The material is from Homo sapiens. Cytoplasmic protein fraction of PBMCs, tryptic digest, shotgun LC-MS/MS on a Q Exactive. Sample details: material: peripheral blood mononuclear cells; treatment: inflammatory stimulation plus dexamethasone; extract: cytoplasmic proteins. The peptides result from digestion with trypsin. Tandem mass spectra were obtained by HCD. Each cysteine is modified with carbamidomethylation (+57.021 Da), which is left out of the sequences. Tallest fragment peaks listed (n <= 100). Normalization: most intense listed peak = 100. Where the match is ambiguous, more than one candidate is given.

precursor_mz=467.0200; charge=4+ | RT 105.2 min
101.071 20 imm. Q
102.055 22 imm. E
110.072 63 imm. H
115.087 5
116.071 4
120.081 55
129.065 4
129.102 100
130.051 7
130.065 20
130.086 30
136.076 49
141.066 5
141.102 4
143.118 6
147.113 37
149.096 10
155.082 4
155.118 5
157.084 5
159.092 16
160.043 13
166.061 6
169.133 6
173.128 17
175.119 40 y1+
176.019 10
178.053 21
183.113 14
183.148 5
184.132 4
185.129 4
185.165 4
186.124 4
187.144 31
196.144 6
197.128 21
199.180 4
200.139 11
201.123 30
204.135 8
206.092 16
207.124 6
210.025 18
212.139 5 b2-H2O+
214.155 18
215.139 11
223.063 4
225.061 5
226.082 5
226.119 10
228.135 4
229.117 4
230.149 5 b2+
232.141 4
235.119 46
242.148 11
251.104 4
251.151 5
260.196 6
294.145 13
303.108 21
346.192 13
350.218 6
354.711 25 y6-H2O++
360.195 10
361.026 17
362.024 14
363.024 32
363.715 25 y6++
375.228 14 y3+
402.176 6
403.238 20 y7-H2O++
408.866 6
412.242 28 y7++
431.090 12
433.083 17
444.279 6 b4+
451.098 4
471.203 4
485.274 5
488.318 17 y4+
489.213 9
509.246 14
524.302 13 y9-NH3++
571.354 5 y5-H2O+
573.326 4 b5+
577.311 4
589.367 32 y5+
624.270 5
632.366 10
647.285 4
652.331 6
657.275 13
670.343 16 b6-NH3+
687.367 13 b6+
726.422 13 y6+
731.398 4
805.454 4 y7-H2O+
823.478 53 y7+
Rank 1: KTTIENIQLPHTLLSR picked at isotope +1
Confidence: 70%
Close rivals: KTTIENIQ[Deamidated]LPHTLLSR, 20%
Either deamidation, or the instrument picked a heavier isotope.
Source protein: DNA replication licensing factor MCM4 (MCM4, P33991); Position in protein: 628-643; Taxon: Homo sapiens